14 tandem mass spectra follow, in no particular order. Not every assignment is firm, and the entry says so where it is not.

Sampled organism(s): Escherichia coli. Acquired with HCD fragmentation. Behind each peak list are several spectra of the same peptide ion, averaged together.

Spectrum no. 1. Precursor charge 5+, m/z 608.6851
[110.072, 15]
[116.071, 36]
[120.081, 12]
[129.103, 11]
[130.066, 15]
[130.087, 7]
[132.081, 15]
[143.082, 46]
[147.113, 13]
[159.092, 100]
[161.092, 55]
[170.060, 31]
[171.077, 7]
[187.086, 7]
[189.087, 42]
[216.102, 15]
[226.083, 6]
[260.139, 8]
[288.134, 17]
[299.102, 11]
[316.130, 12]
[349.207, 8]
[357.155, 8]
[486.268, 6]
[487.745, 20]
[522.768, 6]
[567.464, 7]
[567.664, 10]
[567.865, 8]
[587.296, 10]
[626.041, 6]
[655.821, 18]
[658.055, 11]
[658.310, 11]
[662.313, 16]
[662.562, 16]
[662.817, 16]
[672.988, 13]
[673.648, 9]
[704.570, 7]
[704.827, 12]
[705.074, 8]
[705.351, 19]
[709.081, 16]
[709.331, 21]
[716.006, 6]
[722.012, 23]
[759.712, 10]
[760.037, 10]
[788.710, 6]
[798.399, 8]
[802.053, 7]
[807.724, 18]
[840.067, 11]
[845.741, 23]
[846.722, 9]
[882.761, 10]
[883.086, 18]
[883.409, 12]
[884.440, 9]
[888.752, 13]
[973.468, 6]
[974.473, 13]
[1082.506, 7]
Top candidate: QTLC[Carbamidomethyl]MLGAVVN[Deamidated]N[Deamidated]AN[Deamidated]DTFDVANYIYTTK
Reliability: 20%
Runners-up: QTLC[Carbamidomethyl]MLGAVVN[Deamidated]N[Deamidated]ANDTFDVAN[Deamidated]YIYTTK, probability 10%; QTLC[Carbamidomethyl]MLGAVVN[Deamidated]NAN[Deamidated]DTFDVAN[Deamidated]YIYTTK, probability 10%; QTLC[Carbamidomethyl]MLGAVVNN[Deamidated]AN[Deamidated]DTFDVAN[Deamidated]YIYTTK, probability 10%
The doubt is over which residue is modified.
What each peak is for the first candidate: 116.071: y2-NH3++ | 709.331: y12-H2O++ | 147.113: y1 | 974.473: b9 | 120.081: imm(F) | 129.103: y1-H2O | 884.440: y7-H2O | 349.207: y3 | 130.087: y1-NH3 | 973.468: y8

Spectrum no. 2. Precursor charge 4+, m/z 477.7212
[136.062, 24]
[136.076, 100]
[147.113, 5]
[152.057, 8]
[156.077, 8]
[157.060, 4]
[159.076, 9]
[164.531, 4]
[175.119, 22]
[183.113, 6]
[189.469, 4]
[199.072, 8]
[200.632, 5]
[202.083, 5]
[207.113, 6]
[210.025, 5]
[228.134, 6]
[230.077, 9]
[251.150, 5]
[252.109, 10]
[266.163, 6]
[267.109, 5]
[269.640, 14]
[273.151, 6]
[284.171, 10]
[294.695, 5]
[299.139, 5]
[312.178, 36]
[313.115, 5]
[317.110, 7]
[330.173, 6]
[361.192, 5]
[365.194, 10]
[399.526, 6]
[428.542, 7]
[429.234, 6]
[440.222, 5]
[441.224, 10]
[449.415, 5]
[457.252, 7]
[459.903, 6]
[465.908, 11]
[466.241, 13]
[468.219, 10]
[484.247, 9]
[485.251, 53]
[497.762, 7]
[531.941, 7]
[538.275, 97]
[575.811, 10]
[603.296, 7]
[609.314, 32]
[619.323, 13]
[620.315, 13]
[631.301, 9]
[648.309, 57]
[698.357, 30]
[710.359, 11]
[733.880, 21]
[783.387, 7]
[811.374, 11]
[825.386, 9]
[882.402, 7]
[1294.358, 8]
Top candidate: QRAEYYASNDTAPEHR
Reliability: 99%
Runners-up: none close
What each peak is: 136.076: imm(Y) | 538.275: y4 | 648.309: b5 | 485.251: b4 | 312.178: y2 | 609.314: y5 | 175.119: y1 | 269.640: y4++ | 620.315: a5 | 710.359: y6 | 811.374: b6 | 468.219: b4-NH3 | 441.224: y3 | 230.077: ND internal | 159.076: AS internal | 825.386: y7 | 457.252: a4 | 783.387: a6 | 882.402: b7 | 317.110: SND internal | 202.083: SN internal | 267.109: EH internal

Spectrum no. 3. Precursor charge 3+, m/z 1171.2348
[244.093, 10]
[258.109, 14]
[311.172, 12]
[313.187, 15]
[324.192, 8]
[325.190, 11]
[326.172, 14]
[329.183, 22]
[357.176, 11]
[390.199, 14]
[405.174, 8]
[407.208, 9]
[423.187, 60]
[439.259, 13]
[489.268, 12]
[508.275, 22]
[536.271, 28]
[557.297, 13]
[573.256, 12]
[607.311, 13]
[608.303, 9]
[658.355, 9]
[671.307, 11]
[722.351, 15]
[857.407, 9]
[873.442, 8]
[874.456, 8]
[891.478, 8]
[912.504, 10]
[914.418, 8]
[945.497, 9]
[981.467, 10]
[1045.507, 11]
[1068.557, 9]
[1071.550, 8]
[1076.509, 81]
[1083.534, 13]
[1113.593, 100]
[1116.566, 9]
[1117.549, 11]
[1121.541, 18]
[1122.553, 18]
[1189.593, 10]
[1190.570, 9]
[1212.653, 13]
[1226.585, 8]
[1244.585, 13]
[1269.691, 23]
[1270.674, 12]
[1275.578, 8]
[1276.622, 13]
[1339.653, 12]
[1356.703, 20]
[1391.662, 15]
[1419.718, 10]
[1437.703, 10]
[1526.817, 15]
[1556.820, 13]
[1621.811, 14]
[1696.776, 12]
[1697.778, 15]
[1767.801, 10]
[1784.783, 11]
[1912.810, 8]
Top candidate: Q[Gln->pyro-Glu]PVDIATDLNAPVLGLYGGQDN[Deamidated]SIPQESVETMR
Reliability: 85%
Runners-up: Q[Gln->pyro-Glu]PVDIATDLN[Deamidated]APVLGLYGGQDNSIPQESVETMR, probability 5%
The doubt is over which residue is modified.
What each peak is for the first candidate: 1076.509: y9 | 423.187: b4 | 536.271: b5 | 508.275: a5 | 1122.553: b11 M+1 | 1121.541: b11 | 722.351: y6 | 1391.662: y12 | 1276.622: y11 | 607.311: b6 | 1189.593: y10 | 407.208: y3 | 405.174: b4-H2O

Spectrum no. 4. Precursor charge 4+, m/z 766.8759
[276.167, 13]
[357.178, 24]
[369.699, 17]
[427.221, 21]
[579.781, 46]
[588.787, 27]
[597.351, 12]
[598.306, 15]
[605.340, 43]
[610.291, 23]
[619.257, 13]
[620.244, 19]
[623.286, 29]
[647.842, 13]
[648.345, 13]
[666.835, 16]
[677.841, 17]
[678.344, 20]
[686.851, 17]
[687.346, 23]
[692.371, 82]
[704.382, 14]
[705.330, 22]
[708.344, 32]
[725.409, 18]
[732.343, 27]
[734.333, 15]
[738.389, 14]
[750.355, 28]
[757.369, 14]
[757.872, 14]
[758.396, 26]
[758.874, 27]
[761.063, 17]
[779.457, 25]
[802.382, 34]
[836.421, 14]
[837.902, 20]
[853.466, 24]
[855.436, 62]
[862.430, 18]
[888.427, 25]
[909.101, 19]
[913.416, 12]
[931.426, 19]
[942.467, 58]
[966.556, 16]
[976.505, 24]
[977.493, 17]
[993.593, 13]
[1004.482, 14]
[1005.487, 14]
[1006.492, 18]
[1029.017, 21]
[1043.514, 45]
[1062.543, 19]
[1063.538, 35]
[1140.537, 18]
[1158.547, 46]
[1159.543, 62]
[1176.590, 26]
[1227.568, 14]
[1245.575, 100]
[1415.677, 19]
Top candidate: QAQDGHLPTLDLTASTGISDTSYSGSKTRG
Reliability: 90%
Runners-up: none close
What each peak is: 1245.575: y12 | 692.371: y7 | 855.436: y8 | 1159.543: b11-NH3 | 942.467: y9 | 579.781: y11++ | 1158.547: y11 | 1043.514: y10 | 605.340: y6 | 802.382: y16++ | 708.344: y14++ | 623.286: y12++ | 750.355: b7 | 758.874: y15++ | 588.787: b11++ | 732.343: b7-H2O | 888.427: y18++ | 687.346: b13-NH3++ | 427.221: PTLD internal | 837.902: y17++ | 620.244: b6-NH3 | 931.426: b9-NH3 | 1415.677: y14 | 1140.537: y11-H2O | 686.851: b13-H2O++ | 1227.568: y12-H2O | 619.257: b6-H2O

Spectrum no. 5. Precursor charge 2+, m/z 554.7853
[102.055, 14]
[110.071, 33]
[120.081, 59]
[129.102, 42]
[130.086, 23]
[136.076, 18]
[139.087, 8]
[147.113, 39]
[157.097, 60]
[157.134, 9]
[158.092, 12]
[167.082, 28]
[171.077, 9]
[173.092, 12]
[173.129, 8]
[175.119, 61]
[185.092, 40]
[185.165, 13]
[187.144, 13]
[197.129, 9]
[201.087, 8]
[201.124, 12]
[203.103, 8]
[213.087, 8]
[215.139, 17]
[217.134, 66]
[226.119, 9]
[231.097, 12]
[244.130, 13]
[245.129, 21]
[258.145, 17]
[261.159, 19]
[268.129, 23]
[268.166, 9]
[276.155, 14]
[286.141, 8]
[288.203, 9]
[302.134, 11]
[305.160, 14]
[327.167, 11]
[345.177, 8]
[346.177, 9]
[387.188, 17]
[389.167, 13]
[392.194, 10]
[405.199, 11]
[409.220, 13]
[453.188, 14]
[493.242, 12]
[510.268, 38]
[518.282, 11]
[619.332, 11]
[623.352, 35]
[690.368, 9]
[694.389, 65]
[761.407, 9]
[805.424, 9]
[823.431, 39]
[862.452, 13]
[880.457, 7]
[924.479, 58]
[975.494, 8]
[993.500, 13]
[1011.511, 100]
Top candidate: PSTEAITSFR
Reliability: 99%
Runners-up: none close
What each peak is: 1011.511: y9 | 694.389: y6 | 175.119: y1 | 157.097: a2 | 120.081: imm(F) | 924.479: y8 | 185.092: b2 | 823.431: y7 | 510.268: y4 | 623.352: y5 | 167.082: b2-H2O | 268.129: b3-H2O | 258.145: a3 | 215.139: IT internal | 102.055: imm(E) | 305.160: y2-NH3 | 389.167: STEA internal | 187.144: IT-CO internal | 409.220: y3 | 993.500: y9-H2O | 158.092: y1-NH3 | 231.097: TE internal | 493.242: y4-NH3 | 173.092: EA-CO internal | 302.134: TEA internal | 392.194: y3-NH3 | 197.129: IT-H2O internal | 805.424: y7-H2O | 203.103: TE-CO internal | 201.087: EA internal | 286.141: b3 | 213.087: TE-H2O internal

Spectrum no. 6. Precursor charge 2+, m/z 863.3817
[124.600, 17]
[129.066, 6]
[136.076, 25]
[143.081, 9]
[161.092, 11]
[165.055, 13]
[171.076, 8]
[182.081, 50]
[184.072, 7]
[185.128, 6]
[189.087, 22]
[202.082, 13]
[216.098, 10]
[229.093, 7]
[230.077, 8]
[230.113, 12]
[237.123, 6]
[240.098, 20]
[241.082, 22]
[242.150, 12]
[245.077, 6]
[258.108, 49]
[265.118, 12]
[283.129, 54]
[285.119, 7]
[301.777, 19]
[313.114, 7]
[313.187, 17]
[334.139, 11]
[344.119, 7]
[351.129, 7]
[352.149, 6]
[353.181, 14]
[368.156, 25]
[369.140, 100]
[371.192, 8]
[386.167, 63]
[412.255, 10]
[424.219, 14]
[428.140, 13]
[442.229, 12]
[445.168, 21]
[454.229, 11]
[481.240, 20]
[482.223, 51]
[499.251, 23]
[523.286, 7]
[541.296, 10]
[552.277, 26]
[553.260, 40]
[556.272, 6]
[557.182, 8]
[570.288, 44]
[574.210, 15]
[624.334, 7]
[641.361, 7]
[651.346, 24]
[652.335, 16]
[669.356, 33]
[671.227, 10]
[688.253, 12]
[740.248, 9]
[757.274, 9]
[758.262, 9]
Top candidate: QEQLAVTNNDENSTY
Reliability: 99%
Runners-up: none close
What each peak is: 369.140: b3-NH3 | 386.167: b3 | 283.129: y2 | 482.223: b4-NH3 | 182.081: y1 | 258.108: b2 | 570.288: b5 | 553.260: b5-NH3 | 669.356: b6 | 552.277: b5-H2O | 368.156: b3-H2O | 136.076: imm(Y) | 651.346: b6-H2O | 499.251: b4 | 189.087: ST internal | 241.082: b2-NH3 | 445.168: TNND internal | 481.240: b4-H2O | 240.098: b2-H2O | 313.187: QLA internal | 652.335: b6-NH3 | 353.181: EQL-H2O internal | 202.082: NS internal | 442.229: EQLA internal | 265.118: y2-H2O | 230.113: a2 | 242.150: QL internal | 161.092: ST-CO internal | 412.255: QLAV internal | 216.098: TN internal | 371.192: EQL internal | 171.076: ST-H2O internal | 230.077: ND internal | 344.119: NND internal | 641.361: a6 | 184.072: NS-H2O internal | 229.093: NN internal | 352.149: y3-H2O | 245.077: DE internal | 185.128: LA internal

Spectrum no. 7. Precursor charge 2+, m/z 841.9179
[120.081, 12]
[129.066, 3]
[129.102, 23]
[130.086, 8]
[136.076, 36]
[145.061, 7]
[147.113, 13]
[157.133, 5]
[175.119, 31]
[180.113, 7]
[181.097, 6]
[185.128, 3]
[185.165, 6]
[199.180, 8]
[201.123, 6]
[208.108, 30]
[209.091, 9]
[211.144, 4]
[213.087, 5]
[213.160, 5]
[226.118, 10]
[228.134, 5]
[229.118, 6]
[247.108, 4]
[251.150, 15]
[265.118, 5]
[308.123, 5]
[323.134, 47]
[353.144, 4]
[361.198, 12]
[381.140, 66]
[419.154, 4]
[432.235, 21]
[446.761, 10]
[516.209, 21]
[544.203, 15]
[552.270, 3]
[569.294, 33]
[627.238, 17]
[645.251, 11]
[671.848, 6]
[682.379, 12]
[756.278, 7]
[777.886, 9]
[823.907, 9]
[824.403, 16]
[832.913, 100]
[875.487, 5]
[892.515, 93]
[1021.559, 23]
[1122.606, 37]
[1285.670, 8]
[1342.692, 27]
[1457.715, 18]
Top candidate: QPN[Deamidated]GYTEPLLHAWR
Reliability: 99%
Runners-up: none close
What each peak is: 832.913: precursor-H2O++ | 892.515: y7 | 381.140: b4-NH3 | 323.134: b3-H2O | 1122.606: y9 | 136.076: imm(Y) | 569.294: y4 | 175.119: y1 | 208.108: b2-H2O | 1342.692: y11 | 1021.559: y8 | 432.235: y3 | 1457.715: y12 | 544.203: b5-NH3 | 251.150: LH internal | 682.379: y5 | 361.198: y2 | 645.251: b6-NH3 | 226.118: b2 | 446.761: y7++ | 777.886: y13++ | 209.091: b2-NH3 | 1285.670: y10 | 671.848: y11++ | 265.118: YT internal | 213.087: PN[Deamidated] internal | 875.487: y7-NH3 | 211.144: PL internal | 247.108: YT-H2O internal | 552.270: y4-NH3

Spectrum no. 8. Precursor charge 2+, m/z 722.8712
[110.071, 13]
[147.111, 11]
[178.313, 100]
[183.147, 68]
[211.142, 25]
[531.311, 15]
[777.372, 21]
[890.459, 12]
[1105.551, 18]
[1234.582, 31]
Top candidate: PIETNIMDLEAAK
Reliability: 99%
Runners-up: none close
What each peak is: 183.147: a2 | 1234.582: y11 | 211.142: b2 | 777.372: y7 | 1105.551: y10 | 531.311: y5 | 890.459: y8 | 147.111: y1

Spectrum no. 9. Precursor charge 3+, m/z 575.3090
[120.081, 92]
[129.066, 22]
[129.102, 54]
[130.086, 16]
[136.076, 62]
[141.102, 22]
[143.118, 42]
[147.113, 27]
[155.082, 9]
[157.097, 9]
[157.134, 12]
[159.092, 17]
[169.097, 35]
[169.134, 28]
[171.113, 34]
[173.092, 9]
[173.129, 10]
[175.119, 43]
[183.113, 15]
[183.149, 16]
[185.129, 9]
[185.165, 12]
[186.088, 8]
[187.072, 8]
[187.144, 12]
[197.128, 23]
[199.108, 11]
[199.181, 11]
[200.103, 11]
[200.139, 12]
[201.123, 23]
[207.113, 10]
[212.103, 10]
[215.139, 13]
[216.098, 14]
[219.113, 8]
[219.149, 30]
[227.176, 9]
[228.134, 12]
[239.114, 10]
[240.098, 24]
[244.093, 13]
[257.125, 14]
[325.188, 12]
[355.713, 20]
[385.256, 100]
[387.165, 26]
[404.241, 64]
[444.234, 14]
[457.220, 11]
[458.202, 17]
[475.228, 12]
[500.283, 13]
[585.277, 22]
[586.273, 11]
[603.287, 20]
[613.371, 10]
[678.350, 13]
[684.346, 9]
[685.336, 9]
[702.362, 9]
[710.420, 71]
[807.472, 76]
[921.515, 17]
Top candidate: QQFAQVTNPPIDPLR
Reliability: 99%
Runners-up: none close
What each peak is: 385.256: y3 | 120.081: imm(F) | 807.472: y7 | 710.420: y6 | 404.241: y7++ | 175.119: y1 | 387.165: b3-NH3 | 240.098: b2-NH3 | 201.123: VT internal | 585.277: b5-H2O | 603.287: b5 | 355.713: y6++ | 458.202: b4-NH3 | 921.515: y8 | 183.113: VT-H2O internal | 257.125: b2 | 216.098: TN internal | 500.283: y4 | 200.139: QV-CO internal | 475.228: b4 | 228.134: QV internal | 586.273: b5-H2O M+1 | 200.103: AQ internal | 457.220: b4-H2O | 613.371: y5 | 212.103: NP internal | 173.129: VT-CO internal | 239.114: b2-H2O | 702.362: b6 | 685.336: b6-NH3 | 684.346: b6-H2O | 219.113: FA internal

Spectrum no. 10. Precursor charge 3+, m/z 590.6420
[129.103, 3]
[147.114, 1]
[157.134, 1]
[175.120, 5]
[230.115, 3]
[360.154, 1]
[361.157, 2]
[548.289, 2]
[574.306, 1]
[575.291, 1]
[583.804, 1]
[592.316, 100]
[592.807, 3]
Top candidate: QGRMIPGFEDGIKGHK
Reliability: 60%
Runners-up: none close
What each peak is: 592.807: y11++ | 129.103: y1-H2O | 147.114: y1 | 583.804: y11-H2O++

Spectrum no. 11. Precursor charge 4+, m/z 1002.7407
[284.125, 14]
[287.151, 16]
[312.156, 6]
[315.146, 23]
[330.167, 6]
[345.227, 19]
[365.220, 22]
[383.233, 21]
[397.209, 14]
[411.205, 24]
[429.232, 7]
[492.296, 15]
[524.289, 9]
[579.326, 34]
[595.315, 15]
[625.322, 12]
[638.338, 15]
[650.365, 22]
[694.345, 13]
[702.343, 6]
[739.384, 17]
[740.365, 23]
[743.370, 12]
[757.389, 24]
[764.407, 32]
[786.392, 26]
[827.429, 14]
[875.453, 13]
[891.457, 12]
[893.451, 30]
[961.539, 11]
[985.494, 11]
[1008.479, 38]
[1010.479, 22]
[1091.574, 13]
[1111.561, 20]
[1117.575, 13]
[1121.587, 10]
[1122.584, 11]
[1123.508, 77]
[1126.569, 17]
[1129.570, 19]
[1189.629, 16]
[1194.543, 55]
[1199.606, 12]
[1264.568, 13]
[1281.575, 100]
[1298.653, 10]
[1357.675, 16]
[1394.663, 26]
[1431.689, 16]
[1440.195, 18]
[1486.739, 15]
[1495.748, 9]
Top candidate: QWIIDTPFQPELENAIREAYAQLSADDENASFAVR
Reliability: 90%
Runners-up: none close
What each peak is: 1281.575: y12 | 1123.508: y10 | 1194.543: y11 | 1008.479: y9 | 579.326: y5 | 764.407: y7 | 893.451: y8 | 1394.663: y13 | 411.205: b3-NH3 | 757.389: b6 | 315.146: b2 | 740.365: b6-NH3 | 650.365: y6 | 1111.561: b9-H2O | 345.227: y3 | 1129.570: b9 | 1440.195: y26++ | 1126.569: b19++ | 739.384: b6-H2O | 1431.689: y26-NH3++ | 287.151: a2 | 492.296: y4 | 638.338: b5-H2O | 1117.575: b19-H2O++ | 1199.606: b20-NH3++ | 1298.653: b22-H2O++ | 524.289: b4-NH3 | 312.156: IDT-H2O internal | 330.167: IDT internal

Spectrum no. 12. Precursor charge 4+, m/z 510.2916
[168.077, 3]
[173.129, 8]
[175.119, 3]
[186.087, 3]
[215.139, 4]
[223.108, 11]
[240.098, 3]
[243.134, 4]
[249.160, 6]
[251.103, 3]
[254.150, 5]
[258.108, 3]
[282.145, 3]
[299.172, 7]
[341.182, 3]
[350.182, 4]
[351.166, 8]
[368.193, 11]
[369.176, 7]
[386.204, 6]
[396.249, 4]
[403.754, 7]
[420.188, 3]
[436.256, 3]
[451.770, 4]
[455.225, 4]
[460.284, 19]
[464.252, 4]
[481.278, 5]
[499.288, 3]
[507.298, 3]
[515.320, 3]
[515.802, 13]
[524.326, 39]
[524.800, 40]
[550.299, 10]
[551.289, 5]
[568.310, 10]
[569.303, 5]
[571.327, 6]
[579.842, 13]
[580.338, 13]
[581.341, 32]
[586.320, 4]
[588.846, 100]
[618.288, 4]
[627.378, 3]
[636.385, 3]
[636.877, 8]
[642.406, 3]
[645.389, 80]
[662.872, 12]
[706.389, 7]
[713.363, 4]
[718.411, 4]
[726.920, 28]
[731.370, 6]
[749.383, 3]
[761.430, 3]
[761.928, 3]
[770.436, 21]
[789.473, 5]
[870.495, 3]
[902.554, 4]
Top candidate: QGISLSYLEQLFSRLRK
Reliability: 99%
Runners-up: none close
What each peak is: 588.846: y9++ | 645.389: y10++ | 524.326: y8++ | 726.920: y11++ | 770.436: y12++ | 580.338: y9-NH3++ | 579.842: y9-H2O++ | 223.108: SY-CO internal | 368.193: b4-H2O | 568.310: b6-H2O | 636.877: y10-NH3++ | 403.754: y6++ | 369.176: b4-NH3 | 299.172: b3 | 386.204: b4 | 731.370: b7-H2O | 789.473: y6-NH3 | 481.278: b5-H2O | 586.320: b6 | 215.139: LE-CO internal | 902.554: y7-NH3 | 718.411: y11-NH3++ | 243.134: LE internal | 186.087: b2 | 282.145: b3-NH3 | 240.098: EQ-H2O internal | 168.077: b2-H2O | 761.928: y12-NH3++ | 642.406: y5-NH3 | 761.430: y12-H2O++ | 749.383: b7 | 251.103: SY internal | 499.288: b5 | 636.385: y10-H2O++ | 515.320: y8-H2O++ | 258.108: EQ internal | 870.495: y14++

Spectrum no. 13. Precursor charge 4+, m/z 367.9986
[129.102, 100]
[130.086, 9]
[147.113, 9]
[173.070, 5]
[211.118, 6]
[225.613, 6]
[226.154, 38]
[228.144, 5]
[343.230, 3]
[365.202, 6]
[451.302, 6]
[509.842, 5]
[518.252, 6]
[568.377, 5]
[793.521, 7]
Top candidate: PKPKPKPKPKPVK
Reliability: 99%
Runners-up: none close
What each peak is: 129.102: y1-H2O | 226.154: b2 | 147.113: y1 | 130.086: y1-NH3 | 793.521: y7 | 451.302: b4 | 509.842: y9++ | 568.377: y5 | 343.230: y3

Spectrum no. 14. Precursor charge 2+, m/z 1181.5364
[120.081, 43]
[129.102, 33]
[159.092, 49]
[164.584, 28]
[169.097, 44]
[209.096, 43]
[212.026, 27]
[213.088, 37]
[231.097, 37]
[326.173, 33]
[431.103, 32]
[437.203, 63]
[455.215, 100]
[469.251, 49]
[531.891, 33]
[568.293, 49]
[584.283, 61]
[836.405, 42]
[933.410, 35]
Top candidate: Q[Gln->pyro-Glu]LTELVSNMDSLDWYN[Deamidated]GAHGK
Reliability: 90%
Runners-up: none close
What each peak is: 455.215: b4 | 437.203: b4-H2O | 584.283: y6 | 469.251: y5 | 568.293: b5 | 159.092: imm(W) | 231.097: TE internal | 213.088: TE-H2O internal | 933.410: y8 | 326.173: b3 | 129.102: y1-H2O